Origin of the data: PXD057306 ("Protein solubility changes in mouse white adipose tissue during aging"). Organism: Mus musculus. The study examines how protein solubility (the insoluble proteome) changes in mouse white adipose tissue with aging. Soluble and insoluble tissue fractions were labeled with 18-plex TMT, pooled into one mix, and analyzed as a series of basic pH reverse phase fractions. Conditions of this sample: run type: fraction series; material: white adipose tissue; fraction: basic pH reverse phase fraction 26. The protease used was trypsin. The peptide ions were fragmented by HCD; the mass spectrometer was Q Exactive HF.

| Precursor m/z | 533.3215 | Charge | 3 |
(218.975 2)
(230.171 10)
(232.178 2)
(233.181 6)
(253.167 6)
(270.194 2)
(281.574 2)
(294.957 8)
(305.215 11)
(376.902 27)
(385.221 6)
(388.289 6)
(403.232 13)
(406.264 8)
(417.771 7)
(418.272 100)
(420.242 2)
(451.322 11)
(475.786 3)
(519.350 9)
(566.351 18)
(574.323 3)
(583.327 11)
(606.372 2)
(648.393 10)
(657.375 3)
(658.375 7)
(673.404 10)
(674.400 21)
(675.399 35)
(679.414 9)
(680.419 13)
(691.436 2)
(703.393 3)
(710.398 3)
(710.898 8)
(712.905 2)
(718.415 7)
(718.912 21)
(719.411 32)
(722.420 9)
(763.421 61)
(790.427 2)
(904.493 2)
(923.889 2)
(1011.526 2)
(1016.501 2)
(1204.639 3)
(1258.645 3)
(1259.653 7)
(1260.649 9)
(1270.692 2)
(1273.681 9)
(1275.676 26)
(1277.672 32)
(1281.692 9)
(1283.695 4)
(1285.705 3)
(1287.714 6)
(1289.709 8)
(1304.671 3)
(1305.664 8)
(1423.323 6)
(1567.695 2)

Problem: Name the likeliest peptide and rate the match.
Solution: [+304.2071]-TIEDLRDK[+304.2071]
ID confidence: 0.98

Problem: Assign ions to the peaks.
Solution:
cleaved tag	305.22
int DLR	385.22
b1	406.26
y4++	418.27
y1	451.32
y5++	475.79
b2	519.35
y2	566.35
b7++	574.32
b3	648.39
b4	763.42